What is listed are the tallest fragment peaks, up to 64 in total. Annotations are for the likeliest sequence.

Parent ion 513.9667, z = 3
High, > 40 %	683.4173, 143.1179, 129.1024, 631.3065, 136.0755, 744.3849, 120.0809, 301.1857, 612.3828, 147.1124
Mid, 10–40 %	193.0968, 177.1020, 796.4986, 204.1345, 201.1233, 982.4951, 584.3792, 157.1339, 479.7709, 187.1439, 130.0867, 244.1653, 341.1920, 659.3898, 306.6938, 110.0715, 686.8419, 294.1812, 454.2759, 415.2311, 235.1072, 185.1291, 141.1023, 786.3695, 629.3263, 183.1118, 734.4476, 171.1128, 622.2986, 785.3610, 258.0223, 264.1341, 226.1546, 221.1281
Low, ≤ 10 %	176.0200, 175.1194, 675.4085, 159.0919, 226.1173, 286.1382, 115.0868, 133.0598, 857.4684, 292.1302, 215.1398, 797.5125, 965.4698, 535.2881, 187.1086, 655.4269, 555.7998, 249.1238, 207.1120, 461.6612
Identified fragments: y1 at 147.1124, y2 at 244.1653, y5 at 631.3065, y6 at 744.3849, y7 at 857.4684, b6 at 612.3828, b6^2 at 306.6938, b7 at 683.4173, b8 at 796.4986, y1-H2O at 129.1024, y1-NH3 at 130.0867, y2-H2O at 226.1546, a7 at 655.4269
Match: RATAIVAILSE(+57.02)NPK - 25%; else another sequence or form - 75%
Precursor neutral mass: 1538.878 Da

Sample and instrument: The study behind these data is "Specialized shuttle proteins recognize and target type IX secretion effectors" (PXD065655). Sample species: Flavobacterium johnsoniae. The protease here was trypsin. Which instrument? Q Exactive Plus. Fragment m/z values are singly charged equivalents where a charge could be assigned, and as recorded otherwise.